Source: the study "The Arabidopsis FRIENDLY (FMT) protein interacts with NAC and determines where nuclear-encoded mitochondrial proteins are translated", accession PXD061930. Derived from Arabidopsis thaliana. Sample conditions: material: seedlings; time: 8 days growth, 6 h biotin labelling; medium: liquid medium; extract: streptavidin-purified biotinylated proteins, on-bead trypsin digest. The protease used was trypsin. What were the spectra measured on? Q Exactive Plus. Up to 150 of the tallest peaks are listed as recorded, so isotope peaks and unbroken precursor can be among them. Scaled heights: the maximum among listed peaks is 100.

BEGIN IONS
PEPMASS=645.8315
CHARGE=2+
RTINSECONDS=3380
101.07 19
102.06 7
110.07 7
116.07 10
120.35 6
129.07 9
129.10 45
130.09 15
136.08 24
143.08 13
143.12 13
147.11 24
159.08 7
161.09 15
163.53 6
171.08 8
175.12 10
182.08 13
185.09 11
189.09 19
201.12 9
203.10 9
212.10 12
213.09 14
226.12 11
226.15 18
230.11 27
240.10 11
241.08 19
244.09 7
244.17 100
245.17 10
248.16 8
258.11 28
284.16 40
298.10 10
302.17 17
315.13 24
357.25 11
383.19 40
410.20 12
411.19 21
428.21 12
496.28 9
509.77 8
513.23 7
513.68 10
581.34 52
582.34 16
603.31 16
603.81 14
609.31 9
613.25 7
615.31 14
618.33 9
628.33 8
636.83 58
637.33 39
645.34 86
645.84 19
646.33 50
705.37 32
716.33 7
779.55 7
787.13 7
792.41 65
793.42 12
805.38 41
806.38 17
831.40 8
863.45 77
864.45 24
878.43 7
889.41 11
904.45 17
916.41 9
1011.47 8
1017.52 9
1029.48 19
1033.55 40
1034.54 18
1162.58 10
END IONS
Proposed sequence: QEGLASSSSSLPK 0.99
Modified residues: none; Chemical formula: C53H91N15O22; Theoretical neutral mass: 1289.6463 Da; Precursor error: +1.7 ppm
Annotation:
a1+	101.07
imm E	102.06
y1-H2O+	129.10
y1-NH3+	130.09
y1+	147.11
int. AS	159.08
int. SL	201.12
y2-H2O+	226.15
a2+	230.11
b2-H2O+	240.10
b2-NH3+	241.08
y2+	244.17
y2+ iso1	245.17
b2+	258.11
b3-NH3+	298.10
b3+	315.13
y3+	357.25
b4-H2O+	410.20
b4-NH3+	411.19
b4+	428.21
precursor-H2O++	636.83
precursor-H2O++ iso1	637.33
y7+	705.37
y8+	792.41
y8+ iso1	793.42
y9+	863.45
y9+ iso1	864.45
b11-H2O+	1029.48
y11+	1033.55